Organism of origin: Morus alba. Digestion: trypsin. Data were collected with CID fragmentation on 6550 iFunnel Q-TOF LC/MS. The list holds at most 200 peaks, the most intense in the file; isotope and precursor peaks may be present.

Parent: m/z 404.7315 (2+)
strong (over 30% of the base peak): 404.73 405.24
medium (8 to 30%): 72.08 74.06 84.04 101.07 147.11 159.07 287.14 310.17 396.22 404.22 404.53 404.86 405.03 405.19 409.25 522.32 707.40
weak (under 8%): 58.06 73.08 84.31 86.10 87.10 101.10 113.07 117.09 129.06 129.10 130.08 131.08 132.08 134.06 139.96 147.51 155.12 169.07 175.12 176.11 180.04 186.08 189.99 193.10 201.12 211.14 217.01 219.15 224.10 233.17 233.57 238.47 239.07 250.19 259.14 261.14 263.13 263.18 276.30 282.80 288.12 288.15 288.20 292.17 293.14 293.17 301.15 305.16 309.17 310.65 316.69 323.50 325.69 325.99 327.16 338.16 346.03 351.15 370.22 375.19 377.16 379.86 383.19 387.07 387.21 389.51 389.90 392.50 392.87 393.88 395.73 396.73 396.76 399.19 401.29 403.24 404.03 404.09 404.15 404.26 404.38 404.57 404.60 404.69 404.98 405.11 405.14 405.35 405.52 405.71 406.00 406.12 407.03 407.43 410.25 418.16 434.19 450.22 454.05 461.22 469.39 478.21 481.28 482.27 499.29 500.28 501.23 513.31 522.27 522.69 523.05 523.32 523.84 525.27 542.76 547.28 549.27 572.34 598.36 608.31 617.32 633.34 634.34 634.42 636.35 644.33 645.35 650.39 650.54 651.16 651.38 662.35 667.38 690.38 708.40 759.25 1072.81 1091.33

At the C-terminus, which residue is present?
K (lysine).

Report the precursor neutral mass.
The m/z less the proton mass (1.00728), all multiplied by 2, is 807.448 Da.

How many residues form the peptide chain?
7 residues long.

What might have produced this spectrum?
TGQIVYK (confidence 99%)

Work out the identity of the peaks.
[(72.08, "imm V"), (74.06, "a1"), (86.10, "imm L/I"), (101.07, "imm Q"), (129.10, "y1-H2O"), (130.08, "y1-NH3"), (131.08, "a2"), (147.11, "y1"), (159.07, "b2"), (259.14, "a3"), (287.14, "b3"), (293.14, "y2-NH3"), (310.17, "y2"), (325.69, "y5^2"), (383.19, "b4-NH3"), (395.73, "prec-H2O^2"), (396.22, "prec-NH3^2"), (396.73, "prec-NH3^2 iso1"), (404.73, "prec^2"), (409.25, "y3"), (481.28, "b5-H2O"), (482.27, "b5-NH3"), (499.29, "b5"), (522.32, "y4"), (633.34, "y5-NH3"), (644.33, "b6-H2O"), (650.39, "y5"), (662.35, "b6"), (690.38, "y6-NH3"), (707.40, "y6"), (708.40, "y6 iso1")]

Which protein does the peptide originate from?
NAD(P)-binding domain-containing protein (L484_021269, W9SIH0, Morus notabilis), residues 86 to 92.

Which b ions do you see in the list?
b2, b3, b5 and b6.

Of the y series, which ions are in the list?
y1, y2, y3, y4, y5 and y6.